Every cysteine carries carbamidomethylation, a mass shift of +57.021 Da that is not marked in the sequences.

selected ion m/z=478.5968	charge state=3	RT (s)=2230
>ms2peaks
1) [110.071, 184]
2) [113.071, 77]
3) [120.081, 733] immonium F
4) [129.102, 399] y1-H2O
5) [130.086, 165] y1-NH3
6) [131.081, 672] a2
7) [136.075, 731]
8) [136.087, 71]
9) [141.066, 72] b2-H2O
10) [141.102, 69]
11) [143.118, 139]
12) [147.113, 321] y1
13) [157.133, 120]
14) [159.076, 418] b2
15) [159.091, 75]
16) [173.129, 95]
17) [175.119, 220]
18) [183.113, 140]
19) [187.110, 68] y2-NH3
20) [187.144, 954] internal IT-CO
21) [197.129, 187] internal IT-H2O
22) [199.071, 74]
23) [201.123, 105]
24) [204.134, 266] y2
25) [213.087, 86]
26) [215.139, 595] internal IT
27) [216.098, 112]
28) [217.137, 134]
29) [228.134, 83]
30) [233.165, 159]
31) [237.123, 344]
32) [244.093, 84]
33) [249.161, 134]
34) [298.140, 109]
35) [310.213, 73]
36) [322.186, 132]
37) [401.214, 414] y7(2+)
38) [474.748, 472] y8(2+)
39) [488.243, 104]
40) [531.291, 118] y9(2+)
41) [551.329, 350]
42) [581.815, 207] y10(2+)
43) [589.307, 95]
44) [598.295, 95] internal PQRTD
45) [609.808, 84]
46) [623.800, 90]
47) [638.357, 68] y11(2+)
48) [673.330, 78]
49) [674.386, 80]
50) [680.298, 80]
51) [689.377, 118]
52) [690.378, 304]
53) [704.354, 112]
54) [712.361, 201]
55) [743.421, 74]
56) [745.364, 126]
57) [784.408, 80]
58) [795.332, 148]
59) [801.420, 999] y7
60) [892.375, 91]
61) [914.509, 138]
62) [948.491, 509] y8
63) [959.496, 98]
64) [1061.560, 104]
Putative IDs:
  SAITIFPQRTDGK [high, 99%]
Explained intensity: 56%
Observed mass: 1432.769 Da

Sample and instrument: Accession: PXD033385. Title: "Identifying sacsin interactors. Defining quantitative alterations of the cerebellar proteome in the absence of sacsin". The study covers Homo sapiens and Mus musculus. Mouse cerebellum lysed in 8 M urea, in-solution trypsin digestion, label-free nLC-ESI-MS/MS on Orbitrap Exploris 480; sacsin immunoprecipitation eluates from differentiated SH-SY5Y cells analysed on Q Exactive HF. Enzymatic digestion was performed using trypsin. Fragmentation was done with HCD.